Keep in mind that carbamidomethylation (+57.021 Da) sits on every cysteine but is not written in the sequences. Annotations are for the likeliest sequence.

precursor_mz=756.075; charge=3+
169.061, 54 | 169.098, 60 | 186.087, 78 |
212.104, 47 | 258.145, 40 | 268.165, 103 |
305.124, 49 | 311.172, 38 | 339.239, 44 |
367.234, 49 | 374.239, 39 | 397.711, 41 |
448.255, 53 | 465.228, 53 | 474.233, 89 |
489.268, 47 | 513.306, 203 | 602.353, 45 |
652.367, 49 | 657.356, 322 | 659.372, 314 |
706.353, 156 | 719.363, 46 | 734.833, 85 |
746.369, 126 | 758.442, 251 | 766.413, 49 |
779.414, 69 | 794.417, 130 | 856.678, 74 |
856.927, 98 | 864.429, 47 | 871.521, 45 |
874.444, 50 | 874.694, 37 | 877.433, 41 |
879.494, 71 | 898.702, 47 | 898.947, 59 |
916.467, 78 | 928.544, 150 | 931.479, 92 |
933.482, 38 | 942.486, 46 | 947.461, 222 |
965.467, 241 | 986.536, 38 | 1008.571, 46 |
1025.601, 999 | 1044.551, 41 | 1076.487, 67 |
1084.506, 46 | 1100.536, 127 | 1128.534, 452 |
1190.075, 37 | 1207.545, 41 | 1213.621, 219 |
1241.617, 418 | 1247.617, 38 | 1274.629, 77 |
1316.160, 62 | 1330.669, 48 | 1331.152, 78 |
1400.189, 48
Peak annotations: 1025.601 = y10 | 1128.534 = b10 | 1241.617 = b11 | 659.372 = y6 | 758.442 = y7 | 965.467 = b9 | 947.461 = b9-H2O | 1213.621 = a11 | 513.306 = y10++ | 706.353 = b6 | 928.544 = y9 | 1100.536 = a10 | 268.165 = int LPG | 474.233 = b9-H2O++ | 367.234 = int PGIV | 489.268 = y4 | 864.429 = b8 | 1008.571 = y10-NH3 | 602.353 = y5 | 871.521 = y8 | 374.239 = y3
Sequence: LSRAYDGTTYLPGIVGLN(deam)NIK
Confidence in the match: 0.90
Not ruled out: LSRAYDGTTYLPGIVGLNN(deam)IK (confidence 0.05)
Modifications: deamidation on N18
Chemical formula: C102H164N26O32
Theoretical neutral mass: 2265.2005 Da
Source protein: Ubiquitin carboxyl-terminal hydrolase 39 (USP39, Q53GS9)
Location: 211-231
Taxon: Homo sapiens
Residues whose order the peaks leave open: L1-D6, G7-T8, N19-K21

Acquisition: Species sampled: Homo sapiens. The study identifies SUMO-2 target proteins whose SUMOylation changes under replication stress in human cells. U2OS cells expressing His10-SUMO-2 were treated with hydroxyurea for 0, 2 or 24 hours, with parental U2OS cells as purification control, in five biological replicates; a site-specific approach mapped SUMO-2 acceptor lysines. Recorded for this sample: strain: U2OS; treatment: hydroxyurea; time: 24 h; extract: His10-SUMO-2 conjugate purification (denaturing). The sample was digested using trypsin. For these spectra the fragmentation method was HCD.